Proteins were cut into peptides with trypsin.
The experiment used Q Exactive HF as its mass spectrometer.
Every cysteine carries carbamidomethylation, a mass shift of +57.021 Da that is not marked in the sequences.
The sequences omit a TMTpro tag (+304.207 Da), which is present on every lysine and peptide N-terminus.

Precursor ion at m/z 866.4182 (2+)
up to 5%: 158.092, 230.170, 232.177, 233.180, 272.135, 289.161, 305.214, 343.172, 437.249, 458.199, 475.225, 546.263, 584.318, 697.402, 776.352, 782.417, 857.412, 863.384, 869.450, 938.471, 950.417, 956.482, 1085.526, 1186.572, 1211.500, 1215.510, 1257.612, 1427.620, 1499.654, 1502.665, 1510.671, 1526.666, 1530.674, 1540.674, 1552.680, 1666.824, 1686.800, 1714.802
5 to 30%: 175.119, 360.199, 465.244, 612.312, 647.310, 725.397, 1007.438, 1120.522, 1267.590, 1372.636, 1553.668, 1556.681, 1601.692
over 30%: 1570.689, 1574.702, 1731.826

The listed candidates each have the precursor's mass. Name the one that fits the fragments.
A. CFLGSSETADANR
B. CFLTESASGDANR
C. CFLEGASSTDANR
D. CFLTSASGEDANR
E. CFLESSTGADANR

(A)

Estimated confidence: firm, 99%
Peak labels:
158.092: y1-17
175.119: y1
272.135: y2-17
289.161: y2
305.214: tag ion
343.172: y3-17
360.199: y3
437.249: a1
458.199: y4-17
465.244: b1
475.225: y4
546.263: y5
584.318: a2
612.312: b2
647.310: y6
697.402: a3
725.397: b3
776.352: y7
782.417: b4
857.412: parent-18^2
863.384: y8
869.450: b5
938.471: b6-18
950.417: y9
956.482: b6
1007.438: y10
1085.526: b7
1120.522: y11
1186.572: b8
1257.612: b9
1267.590: y12
1372.636: b10
1731.826: parent